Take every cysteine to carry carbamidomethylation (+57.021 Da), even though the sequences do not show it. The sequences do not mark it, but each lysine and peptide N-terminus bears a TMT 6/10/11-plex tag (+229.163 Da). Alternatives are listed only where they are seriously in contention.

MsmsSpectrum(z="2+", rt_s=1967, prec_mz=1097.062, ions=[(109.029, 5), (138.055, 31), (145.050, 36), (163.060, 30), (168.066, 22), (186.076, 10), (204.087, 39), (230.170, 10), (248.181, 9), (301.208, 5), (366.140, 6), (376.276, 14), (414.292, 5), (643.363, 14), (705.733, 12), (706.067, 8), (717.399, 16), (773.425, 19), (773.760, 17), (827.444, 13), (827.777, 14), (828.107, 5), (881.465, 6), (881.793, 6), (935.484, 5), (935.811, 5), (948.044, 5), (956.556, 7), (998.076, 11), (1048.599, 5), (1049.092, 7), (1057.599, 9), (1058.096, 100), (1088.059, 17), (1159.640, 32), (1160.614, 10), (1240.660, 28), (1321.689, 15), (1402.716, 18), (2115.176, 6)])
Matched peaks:
y1 +K: 376.276
y4 +PED: 717.399
b1 +A: 301.208
b2 +I: 414.292
b4 +ND: 643.363
precursor-H2O(2+): 1088.059
cleaved tag: 230.170
Possible peptides:
1. AINDCP[+15.9949]TSSLATPEDK | long shot
Precursor neutral mass: 2192.109 Da

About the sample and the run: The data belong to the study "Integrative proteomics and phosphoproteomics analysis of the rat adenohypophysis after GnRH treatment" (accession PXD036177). The sample was prepared from Rattus norvegicus. Recorded for this sample: material: adenohypophysis; multiplexed conditions: negative control and GnRH (gonadorelin) treated. Digestion was done with trypsin. Peptides were fragmented with HCD and the spectra were recorded on Q Exactive HF.